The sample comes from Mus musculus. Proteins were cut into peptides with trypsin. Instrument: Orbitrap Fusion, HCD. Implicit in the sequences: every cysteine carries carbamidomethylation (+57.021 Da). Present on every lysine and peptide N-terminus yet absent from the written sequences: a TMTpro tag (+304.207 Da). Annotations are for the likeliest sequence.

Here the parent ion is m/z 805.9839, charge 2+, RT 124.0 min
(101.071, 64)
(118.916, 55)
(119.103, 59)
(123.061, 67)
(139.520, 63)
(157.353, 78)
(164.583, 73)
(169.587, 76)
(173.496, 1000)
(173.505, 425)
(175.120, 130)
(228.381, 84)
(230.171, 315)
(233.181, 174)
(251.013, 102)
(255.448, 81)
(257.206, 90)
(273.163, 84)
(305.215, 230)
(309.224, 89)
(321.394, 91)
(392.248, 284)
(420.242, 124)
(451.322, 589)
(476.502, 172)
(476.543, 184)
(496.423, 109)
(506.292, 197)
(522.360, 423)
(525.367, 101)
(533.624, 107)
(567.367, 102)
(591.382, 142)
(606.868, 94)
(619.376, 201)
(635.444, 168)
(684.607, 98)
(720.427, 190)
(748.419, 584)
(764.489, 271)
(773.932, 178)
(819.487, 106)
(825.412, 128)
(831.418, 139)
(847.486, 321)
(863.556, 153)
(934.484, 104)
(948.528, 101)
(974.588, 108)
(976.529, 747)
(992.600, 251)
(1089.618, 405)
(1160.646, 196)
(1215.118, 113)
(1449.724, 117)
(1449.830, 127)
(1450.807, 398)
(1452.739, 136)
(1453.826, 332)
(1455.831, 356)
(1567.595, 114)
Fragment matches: 451.322 is y1, 522.360 is y2, 635.444 is y3, 764.489 is y4, 863.556 is y5, 992.600 is y6, 392.248 is b1, 506.292 is b2, 619.376 is b3, 748.419 is b4, 847.486 is b5, 976.529 is b6, 1089.618 is b7, 1160.646 is b8, 974.588 is y6-18, 591.382 is a3, 720.427 is a4, 305.215 is cleaved tag
Best hit: SNLEVEIAK (99%)
Modifications: only the fixed ones; Formula: C59[13C]14H125N13[15N]4O22; Precursor mass error: -0.2 ppm; Explained intensity: 45%; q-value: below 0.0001; Neutral mass: 1609.953 Da; Stretches of unproven order: none